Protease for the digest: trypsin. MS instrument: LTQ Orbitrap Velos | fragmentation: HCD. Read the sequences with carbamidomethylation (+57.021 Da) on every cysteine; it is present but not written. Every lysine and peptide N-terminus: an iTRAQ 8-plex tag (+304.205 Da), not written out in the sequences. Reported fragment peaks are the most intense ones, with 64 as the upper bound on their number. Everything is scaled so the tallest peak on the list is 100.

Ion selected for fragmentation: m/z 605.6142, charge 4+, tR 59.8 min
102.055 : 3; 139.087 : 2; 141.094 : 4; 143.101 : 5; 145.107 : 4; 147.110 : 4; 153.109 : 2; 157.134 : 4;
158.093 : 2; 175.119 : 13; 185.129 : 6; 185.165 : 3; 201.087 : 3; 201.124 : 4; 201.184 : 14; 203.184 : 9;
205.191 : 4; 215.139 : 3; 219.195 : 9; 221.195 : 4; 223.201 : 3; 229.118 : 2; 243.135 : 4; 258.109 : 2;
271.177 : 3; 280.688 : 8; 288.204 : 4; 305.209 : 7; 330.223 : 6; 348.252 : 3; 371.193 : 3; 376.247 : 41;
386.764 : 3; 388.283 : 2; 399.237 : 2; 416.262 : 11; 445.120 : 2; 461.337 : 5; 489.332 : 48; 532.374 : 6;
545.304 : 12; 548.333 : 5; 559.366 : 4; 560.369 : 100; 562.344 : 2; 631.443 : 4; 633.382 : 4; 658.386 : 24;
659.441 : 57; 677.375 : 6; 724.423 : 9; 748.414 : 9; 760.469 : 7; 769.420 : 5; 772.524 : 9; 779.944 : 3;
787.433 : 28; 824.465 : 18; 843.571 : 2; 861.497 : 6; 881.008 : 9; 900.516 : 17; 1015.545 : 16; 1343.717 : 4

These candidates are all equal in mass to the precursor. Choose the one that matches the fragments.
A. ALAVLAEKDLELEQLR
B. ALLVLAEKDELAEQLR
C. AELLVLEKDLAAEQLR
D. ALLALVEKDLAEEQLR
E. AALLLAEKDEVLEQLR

ALAVLAEKDLELEQLR, listed as A.

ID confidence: very high
Peaks accounted for: Imm-E = 102.055, internal LA-CO = 157.134, y1-NH3 = 158.093, y1 = 175.119, internal LA = 185.129, internal AE = 201.087, internal DL-CO = 201.124, internal LE-CO = 215.139, internal DL = 229.118, internal LE = 243.135, internal EQ = 258.109, y2-NH3 = 271.177, y2 = 288.204, cleaved tag = 305.209, a1 = 348.252, internal LEQ = 371.193, b1 = 376.247, y3-NH3 = 399.237, y3 = 416.262, a2 = 461.337, b2 = 489.332, a3 = 532.374, y4 = 545.304, internal KD = 548.333, b3 = 560.369, internal EK = 562.344, a4 = 631.443, internal AEK = 633.382, y5 = 658.386, b4 = 659.441, internal EKD = 677.375, y9++ = 724.423, internal AEKD = 748.414, b9++ = 760.469, y6-H2O = 769.420, b5 = 772.524, y10-H2O++ = 779.944, y6 = 787.433, y11++ = 824.465, y12++ = 881.008, y7 = 900.516, y8 = 1015.545